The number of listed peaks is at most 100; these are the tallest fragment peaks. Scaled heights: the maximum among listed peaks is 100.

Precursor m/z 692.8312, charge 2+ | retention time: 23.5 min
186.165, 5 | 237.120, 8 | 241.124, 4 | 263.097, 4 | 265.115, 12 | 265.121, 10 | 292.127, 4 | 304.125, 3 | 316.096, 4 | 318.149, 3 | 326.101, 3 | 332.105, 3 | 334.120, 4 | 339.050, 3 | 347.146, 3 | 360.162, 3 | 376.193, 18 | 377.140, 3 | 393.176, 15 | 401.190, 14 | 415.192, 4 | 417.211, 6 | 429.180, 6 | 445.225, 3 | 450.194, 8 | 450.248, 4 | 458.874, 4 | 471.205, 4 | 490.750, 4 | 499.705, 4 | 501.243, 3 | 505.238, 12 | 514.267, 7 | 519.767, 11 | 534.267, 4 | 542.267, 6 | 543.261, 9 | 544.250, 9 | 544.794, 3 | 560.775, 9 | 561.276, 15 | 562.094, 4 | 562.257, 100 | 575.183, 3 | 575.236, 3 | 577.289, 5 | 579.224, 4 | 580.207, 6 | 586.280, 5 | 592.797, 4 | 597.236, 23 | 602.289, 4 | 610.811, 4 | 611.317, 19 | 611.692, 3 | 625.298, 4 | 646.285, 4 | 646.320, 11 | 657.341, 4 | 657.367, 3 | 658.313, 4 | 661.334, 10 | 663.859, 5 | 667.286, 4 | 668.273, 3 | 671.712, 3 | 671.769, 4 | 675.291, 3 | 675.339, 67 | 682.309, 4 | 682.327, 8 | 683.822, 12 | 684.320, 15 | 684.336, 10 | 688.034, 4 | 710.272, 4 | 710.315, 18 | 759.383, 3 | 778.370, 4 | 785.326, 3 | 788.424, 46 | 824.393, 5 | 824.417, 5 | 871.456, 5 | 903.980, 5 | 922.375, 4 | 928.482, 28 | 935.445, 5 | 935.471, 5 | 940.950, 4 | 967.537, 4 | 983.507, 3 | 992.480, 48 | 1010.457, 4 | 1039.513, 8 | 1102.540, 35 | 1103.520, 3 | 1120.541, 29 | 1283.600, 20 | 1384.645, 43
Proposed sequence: TYQGM(ox)IIGENSR (confidence 0.99)
PTMs: oxidation on M5; Formula: C57H93N17O21S; Explained intensity: 65%; Protein match: Large ribosomal subunit assembly factor BipA (bipA, A0A0H3C6J8); Taxon: Caulobacter vibrioides; Observed mass: 1383.648 Da; Stretches of unproven order: N10-R12
Annotation: a2 at 237.120, b2 at 265.121, int YQ at 292.127, int GM(ox)I at 318.149, y3 at 376.193, b3 at 393.176, b4 at 450.194, y4 at 505.238, y5-H2O at 544.250, y10++ at 560.775, y5 at 562.257, b5-H2O at 579.224, b5-NH3 at 580.207, b5 at 597.236, b6-CH4SO at 646.320, y6-H2O at 657.341, y6-NH3 at 658.313, y6 at 675.339, a6 at 682.327, precursor-H2O++ at 683.822, precursor-NH3++ at 684.320, b6 at 710.315, y7 at 788.424, y8-CH4SO at 871.456, y9-CH4SO at 928.482, y8 at 935.471, y9 at 992.480, y10-H2O at 1102.540, y10-NH3 at 1103.520, y10 at 1120.541, y11 at 1283.600, precursor at 1384.645

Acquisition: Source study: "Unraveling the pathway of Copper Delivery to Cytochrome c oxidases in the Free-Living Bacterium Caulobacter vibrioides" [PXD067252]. Material from Caulobacter vibrioides NA1000 was analysed. Conditions of this sample: strain: NA1000; material: whole cells. Peptides were produced with trypsin as the protease. Instrument for these spectra: timsTOF Pro.